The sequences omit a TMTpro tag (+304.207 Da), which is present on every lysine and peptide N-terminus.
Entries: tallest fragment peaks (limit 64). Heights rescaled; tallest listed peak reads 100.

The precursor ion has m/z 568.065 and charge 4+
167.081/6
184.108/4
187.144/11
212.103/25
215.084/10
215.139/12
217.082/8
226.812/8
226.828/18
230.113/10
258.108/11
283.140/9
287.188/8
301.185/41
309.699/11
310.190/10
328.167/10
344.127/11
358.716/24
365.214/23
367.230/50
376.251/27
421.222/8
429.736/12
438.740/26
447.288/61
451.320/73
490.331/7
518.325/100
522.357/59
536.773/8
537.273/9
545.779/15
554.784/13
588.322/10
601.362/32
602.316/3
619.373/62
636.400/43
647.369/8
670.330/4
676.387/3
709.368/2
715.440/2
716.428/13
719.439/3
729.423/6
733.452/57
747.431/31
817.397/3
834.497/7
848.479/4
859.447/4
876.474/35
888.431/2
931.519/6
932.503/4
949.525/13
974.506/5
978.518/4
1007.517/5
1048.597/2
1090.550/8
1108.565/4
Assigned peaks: 451.320 y1 +K, 522.357 y2 +A, 636.400 y3 +N, 733.452 y4 +P, 367.230 y4^2, 834.497 y5 +T, 949.525 y6 +D, 1048.597 y7 +V, 376.251 b1 +A, 447.288 b2 +A, 518.325 b3 +A, 619.373 b4 +T, 747.431 b5 +Q, 876.474 b6 +E, 1007.517 b7 +M, 1108.565 b8 +T, 310.190 y3-17^2, 715.440 y4-18, 716.428 y4-17, 358.716 y4-17^2, 931.519 y6-18, 932.503 y6-17, 601.362 b4-18, 729.423 b5-18, 859.447 b6-17, 1090.550 b8-18, 490.331 a3, 719.439 a5, 848.479 a6, 184.108 int(PN-28), 187.144 int(TL-28), 212.103 int(PN), 215.139 int(TL), 217.082 int(DT), 230.113 int(TQ), 258.108 int(QE), 283.140 int(PNA)
Top hit: AAATQEMTLVDTPNAK (confidence 0.99)
Backbone bonds with an ion: 15 of 15; Precursor neutral mass: 2268.231 Da; Residues the ladder does not order: none

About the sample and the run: Digestion: trypsin. Measurements were performed with Orbitrap Fusion Lumos as the instrument.